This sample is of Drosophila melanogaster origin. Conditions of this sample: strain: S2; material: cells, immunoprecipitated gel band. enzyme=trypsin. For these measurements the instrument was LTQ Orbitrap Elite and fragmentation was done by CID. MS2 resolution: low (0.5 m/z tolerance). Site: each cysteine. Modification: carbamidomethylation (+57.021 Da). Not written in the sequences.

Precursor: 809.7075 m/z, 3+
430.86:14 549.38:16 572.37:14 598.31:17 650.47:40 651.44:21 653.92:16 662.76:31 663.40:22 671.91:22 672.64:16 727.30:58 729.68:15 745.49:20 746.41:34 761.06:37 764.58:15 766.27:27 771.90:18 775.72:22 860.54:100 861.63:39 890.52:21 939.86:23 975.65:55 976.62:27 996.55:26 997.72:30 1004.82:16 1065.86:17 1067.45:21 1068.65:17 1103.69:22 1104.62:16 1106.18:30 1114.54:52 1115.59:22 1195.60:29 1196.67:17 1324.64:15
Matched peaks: 549.38 -> y5; 650.47 -> y6 +T; 860.54 -> y8 +PL; 430.86 -> y8^2+; 975.65 -> y9 +D; 1103.69 -> y10 +Q; 1065.86 -> y19^2+; 1114.54 -> y20^2+ +P; 996.55 -> b9; 1067.45 -> b10 +A; 1195.60 -> b11 +Q; 598.31 -> b11^2+; 1324.64 -> b12 +E; 662.76 -> b12^2+; 727.30 -> b13^2+ +Q; 939.86 -> b17^2+; 1004.82 -> b18^2+ +E; 745.49 -> y7-H2O; 746.41 -> y7-NH3; 671.91 -> y12-H2O^2+; 771.90 -> y14-H2O^2+; 653.92 -> b12-H2O^2+; 775.72 -> b14-H2O^2+; 861.63 -> y8 isotope; 976.62 -> y9 isotope; 1068.65 -> b10 isotope; 1104.62 -> y10 isotope; 1196.67 -> b11 isotope
ID: KAPPEQSEEAQEQDPLTEGTDK (confidence 0.99)
Mods: none
Calculated monoisotopic mass: 2426.1085 Da
Matched intensity: 75%
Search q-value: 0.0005